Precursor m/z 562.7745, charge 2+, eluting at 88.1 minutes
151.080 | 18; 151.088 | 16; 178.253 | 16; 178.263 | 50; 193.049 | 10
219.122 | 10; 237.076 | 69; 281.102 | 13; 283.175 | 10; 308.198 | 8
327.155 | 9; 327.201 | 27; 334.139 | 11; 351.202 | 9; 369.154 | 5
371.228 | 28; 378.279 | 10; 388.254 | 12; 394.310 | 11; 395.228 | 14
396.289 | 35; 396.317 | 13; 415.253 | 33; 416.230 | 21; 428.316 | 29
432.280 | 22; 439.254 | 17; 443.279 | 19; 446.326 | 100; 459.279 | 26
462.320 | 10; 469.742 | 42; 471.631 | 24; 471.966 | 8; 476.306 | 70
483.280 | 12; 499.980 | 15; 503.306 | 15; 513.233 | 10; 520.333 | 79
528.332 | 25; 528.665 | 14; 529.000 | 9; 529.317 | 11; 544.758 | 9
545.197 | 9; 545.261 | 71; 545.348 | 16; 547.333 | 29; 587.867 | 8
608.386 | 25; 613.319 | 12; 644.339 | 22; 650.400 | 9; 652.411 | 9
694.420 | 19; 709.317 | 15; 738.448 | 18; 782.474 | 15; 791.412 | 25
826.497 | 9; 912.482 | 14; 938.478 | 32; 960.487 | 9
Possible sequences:
- GEFFDIHLF (0.90)
Modified residues: none; Calculated monoisotopic mass: 1123.5338 Da; Mass error: +0.5 ppm; Explained intensity: 13%; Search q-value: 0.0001; From protein: von Willebrand factor (VWF, P04275); Species: Homo sapiens; Observed mass: 1123.534 Da
Ion assignments:
- b3, 334.139
- y3, 416.230
- y7++, 469.742
- y4, 529.317
- y5, 644.339
- b6, 709.317
- y6, 791.412
- y7, 938.478

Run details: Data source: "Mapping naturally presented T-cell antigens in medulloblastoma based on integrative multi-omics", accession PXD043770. Biological source: Homo sapiens. Sample conditions: material: brain tumor tissue; clinical group: medulloblastoma; extract: HLA class I immunoprecipitation (W6/32). There was no protease digestion in this experiment. For these measurements the instrument was Orbitrap Fusion Lumos and fragmentation was done by CID.